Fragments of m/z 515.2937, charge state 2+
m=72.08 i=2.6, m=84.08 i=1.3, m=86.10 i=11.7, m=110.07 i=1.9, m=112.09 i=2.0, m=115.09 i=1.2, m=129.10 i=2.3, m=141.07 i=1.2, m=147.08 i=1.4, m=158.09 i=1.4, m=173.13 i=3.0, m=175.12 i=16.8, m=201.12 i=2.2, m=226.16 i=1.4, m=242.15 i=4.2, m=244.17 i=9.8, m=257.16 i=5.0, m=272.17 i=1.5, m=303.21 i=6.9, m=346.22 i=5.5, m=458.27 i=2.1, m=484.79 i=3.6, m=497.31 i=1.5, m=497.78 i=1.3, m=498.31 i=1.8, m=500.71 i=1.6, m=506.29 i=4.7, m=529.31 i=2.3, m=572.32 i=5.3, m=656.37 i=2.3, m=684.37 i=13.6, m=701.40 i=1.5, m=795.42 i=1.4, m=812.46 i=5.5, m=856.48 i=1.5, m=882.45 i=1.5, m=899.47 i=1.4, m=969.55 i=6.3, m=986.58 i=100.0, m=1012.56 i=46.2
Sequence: LSTRPEK[Carbamyl]R [good]
Modified residues: carbamylation on K7
Chemical formula: C42H76N16O14
Calculated mass: 1028.5727 Da
Matched intensity: 24%
Bond coverage: 4 of 7
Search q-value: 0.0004
Precursor neutral mass: 1028.573 Da
Annotated peaks:
- 86.10: imm L/I
- 112.09: imm R-NH3
- 158.09: y1-NH3
- 173.13: a2
- 175.12: y1
- 201.12: b2
- 346.22: y2
- 458.27: b4
- 506.29: precursor-H2O(2+)
- 572.32: y4
- 684.37: b6
- 899.47: y7-NH3

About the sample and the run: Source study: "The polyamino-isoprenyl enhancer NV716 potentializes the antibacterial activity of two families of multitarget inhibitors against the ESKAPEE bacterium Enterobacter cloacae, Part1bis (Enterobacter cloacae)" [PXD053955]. Source species: Enterobacter cloacae. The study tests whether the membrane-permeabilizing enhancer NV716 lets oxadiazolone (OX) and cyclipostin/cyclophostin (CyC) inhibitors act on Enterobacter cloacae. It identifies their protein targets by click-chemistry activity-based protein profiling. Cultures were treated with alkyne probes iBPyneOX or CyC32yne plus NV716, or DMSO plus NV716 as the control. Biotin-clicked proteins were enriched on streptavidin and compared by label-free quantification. Sample conditions: strain: ATCC 23355; material: cell lysate; extract: streptavidin enrichment of click-labelled proteins. Enzymatic digestion was performed using trypsin. Instrument for these spectra: Q Exactive Plus. Fragments with a clear isotope pattern were recalculated as singly charged ions.